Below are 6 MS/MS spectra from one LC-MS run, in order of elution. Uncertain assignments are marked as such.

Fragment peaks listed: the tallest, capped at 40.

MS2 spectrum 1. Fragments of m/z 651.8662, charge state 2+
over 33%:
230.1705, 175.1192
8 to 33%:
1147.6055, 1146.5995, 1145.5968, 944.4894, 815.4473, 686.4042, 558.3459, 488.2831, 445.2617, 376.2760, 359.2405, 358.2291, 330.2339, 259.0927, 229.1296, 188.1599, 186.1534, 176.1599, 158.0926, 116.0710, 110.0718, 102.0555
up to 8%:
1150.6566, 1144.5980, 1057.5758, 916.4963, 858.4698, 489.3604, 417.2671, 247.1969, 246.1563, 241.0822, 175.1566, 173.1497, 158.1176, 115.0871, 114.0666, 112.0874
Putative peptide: [TMT6plex]-QSLQEELAR [firm]
Mass error: +2.8 ppm
Intensity explained: 68%
Observed mass: 1301.718 Da
Fragment assignments:
mz,ion
175.1192,y1 +R
246.1563,y2 +A
359.2405,y3 +L
488.2831,y4 +E
858.4698,y7 +LQE
358.2291,b1 +[TMT6plex]-Q
445.2617,b2 +S
558.3459,b3 +L
686.4042,b4 +Q
815.4473,b5 +E
944.4894,b6 +E
1057.5758,b7 +L
158.0926,y1-NH3
229.1296,y2-NH3
330.2339,a1
417.2671,a2
916.4963,a6
241.0822,internal EE-H2O
259.0927,internal EE
102.0555,imm(E)
112.0874,imm(R-NH3)
230.1705,whole tag

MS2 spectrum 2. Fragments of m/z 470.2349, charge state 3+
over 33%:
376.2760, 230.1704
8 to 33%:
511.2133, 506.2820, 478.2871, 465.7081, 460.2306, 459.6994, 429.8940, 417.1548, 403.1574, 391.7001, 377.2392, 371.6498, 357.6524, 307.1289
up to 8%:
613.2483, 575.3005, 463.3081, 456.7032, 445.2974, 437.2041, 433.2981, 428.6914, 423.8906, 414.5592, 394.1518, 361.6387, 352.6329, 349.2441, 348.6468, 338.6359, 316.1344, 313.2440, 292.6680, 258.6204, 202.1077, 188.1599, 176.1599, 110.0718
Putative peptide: [TMT6plex]-FEC[Carbamidomethyl]EISK[TMT6plex] plus a calcium ion in place of two protons (+37.947 Da), site not determined [tentative]
Observed mass: 1407.683 Da
Fragment assignments:
mz,ion
376.2760,y1 +K[TMT6plex]
463.3081,y2 +S
377.2392,b1 +[TMT6plex]-F
445.2974,y2-H2O
349.2441,a1
230.1704,whole tag

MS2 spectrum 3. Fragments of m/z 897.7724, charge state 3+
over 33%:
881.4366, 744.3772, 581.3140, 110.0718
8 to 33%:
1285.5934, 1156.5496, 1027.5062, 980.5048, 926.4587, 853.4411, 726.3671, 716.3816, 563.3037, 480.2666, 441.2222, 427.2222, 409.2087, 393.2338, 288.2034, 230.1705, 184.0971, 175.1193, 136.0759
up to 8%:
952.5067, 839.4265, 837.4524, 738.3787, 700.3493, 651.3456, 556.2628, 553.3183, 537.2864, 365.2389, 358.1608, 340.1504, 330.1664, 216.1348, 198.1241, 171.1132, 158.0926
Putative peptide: [TMT6plex]-YSTYHVPTK[Succinyl]EETSTSYAELR [good]
Mass error: +1.5 ppm
Intensity explained: 91%
Observed mass: 2690.295 Da
Fragment assignments:
mz,ion
175.1193,y1 +R
288.2034,y2 +L
651.3456,y5 +YAE
738.3787,y6 +S
839.4265,y7 +T
926.4587,y8 +S
1027.5062,y9 +T
1156.5496,y10 +E
1285.5934,y11 +E
393.2338,b1 +[TMT6plex]-Y
480.2666,b2 +S
581.3140,b3 +T
744.3772,b4 +Y
881.4366,b5 +H
441.2222,b5++
980.5048,b6 +V
158.0926,y1-NH3
563.3037,b3-H2O
726.3671,b4-H2O
365.2389,a1
553.3183,a3
716.3816,a4
853.4411,a5
952.5067,a6
330.1664,internal TK[Succinyl]
340.1504,internal K[Succinyl]E-H2O
358.1608,internal K[Succinyl]E
409.2087,internal PTK[Succinyl]-H2O
427.2222,internal PTK[Succinyl]
556.2628,internal PTK[Succinyl]E
110.0718,imm(H)
136.0759,imm(Y)
230.1705,whole tag

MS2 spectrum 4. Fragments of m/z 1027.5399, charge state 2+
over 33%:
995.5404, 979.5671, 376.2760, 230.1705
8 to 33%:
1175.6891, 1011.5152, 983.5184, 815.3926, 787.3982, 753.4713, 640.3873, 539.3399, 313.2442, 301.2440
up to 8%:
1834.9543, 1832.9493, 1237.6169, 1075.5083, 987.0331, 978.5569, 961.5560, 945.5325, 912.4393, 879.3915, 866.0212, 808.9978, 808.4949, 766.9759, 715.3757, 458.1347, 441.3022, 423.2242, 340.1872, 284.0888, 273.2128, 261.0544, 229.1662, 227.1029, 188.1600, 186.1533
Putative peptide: [TMT6plex]-C[Carbamidomethyl]NM[Oxidation]K[Succinyl]PVPELTYK[TMT6plex] [good]
Mass error: +1.1 ppm
Intensity explained: 74%
Observed mass: 2053.065 Da
Fragment assignments:
mz,ion
376.2760,y1 +K[TMT6plex]
539.3399,y2 +Y
640.3873,y3 +T
753.4713,y4 +L
979.5671,y6 +PE
1175.6891,y8 +PV
879.3915,b4
1075.5083,b6 +PV
961.5560,y6-H2O
815.3926,b4-CH4SO
912.4393,b5-CH4SO
1011.5152,b6-CH4SO
1237.6169,b8-CH4SO
995.5404,p-CH4SO++
340.1872,internal PEL
423.2242,internal PVPE
230.1705,whole tag

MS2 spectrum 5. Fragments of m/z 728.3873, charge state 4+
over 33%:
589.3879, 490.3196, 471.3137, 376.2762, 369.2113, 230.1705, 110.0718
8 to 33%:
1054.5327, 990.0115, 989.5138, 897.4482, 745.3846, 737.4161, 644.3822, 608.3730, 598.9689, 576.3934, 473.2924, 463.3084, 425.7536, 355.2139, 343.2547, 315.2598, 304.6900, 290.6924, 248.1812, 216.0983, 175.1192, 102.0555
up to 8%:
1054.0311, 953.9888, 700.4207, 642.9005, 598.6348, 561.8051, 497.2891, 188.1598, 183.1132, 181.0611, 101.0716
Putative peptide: [TMT6plex]-IQHELE[Methyl]EAEERADIAESQVNK[TMT6plex] [speculative]; alternatively [TMT6plex]-LQHELE[Methyl]EAEERADIAESQVNK[TMT6plex] [speculative]; alternatively [TMT6plex]-IQHELEE[Methyl]AEERADIAESQVNK[TMT6plex] [speculative]
Observed mass: 2909.520 Da
Fragment assignments (best match):
mz,ion
376.2762,y1 +K[TMT6plex]
490.3196,y2 +N
589.3879,y3 +V
343.2547,b1 +[TMT6plex]-I
471.3137,b2 +Q
608.3730,b3 +H
304.6900,b3++
737.4161,b4 +E
369.2113,b4++
425.7536,b5++ +L
561.8051,b7++ +E[Methyl]E
897.4482,b13++
598.6348,b13+++
953.9888,b14++ +I
989.5138,b15++ +A
1054.0311,b16++ +E
473.2924,y2-NH3
700.4207,y4-NH3
315.2598,a1
216.0983,internal SQ
101.0716,imm(Q)
102.0555,imm(E)
110.0718,imm(H)
230.1705,whole tag
598.9689,b13+++ isotope
990.0115,b15++ isotope
1054.5327,b16++ isotope

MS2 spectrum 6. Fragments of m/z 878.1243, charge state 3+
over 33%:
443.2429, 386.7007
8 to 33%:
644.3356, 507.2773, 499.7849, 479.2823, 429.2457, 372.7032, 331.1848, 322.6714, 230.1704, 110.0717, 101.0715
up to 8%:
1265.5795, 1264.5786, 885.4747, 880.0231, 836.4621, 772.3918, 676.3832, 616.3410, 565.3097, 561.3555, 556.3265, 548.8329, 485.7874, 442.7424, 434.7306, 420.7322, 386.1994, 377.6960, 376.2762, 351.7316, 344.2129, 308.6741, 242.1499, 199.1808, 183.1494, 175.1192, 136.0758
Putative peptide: [TMT6plex]-GGYHQLIIASVTDD[Dehydrated]DATVYQVR [speculative]; alternatively [TMT6plex]-GGYHQLIIASVTD[Dehydrated]DDATVYQVR [speculative]; alternatively [TMT6plex]-GGYHQLIIASVTDDD[Dehydrated]ATVYQVR [speculative]
Same sequence; the site is what is uncertain.
Observed mass: 2631.351 Da
Fragment assignments (best match):
mz,ion
175.1192,y1 +R
565.3097,y4 +YQV
836.4621,y7 +ATV
1264.5786,y11
344.2129,b2 +[TMT6plex]-GG
507.2773,b3 +Y
644.3356,b4 +H
322.6714,b4++
772.3918,b5 +Q
386.7007,b5++
885.4747,b6 +L
443.2429,b6++
499.7849,b7++ +I
556.3265,b8++ +I
377.6960,b5-H2O++
434.7306,b6-NH3++
676.3832,b11-NH3++
479.2823,a3
616.3410,a4
242.1499,internal QL
101.0715,imm(Q)
110.0717,imm(H)
136.0758,imm(Y)
230.1704,whole tag
1265.5795,y11 isotope

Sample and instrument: In terms of species, the sample is from Mus musculus. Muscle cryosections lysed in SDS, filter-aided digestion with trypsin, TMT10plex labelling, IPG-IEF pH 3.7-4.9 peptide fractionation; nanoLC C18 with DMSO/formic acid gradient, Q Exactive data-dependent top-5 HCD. Experimental condition: strain: C57BL/6 background; material: tibialis anterior muscle; health: mixed: healthy and Duchenne muscular dystrophy models; time: 16 weeks of age; multiplexed genotypes: wild type, mdx, mdx52 (3 mice each); fraction: IEF fraction 49. The peptides come from proteins digested with trypsin. MS2 spectra: HCD, acquired on Q Exactive.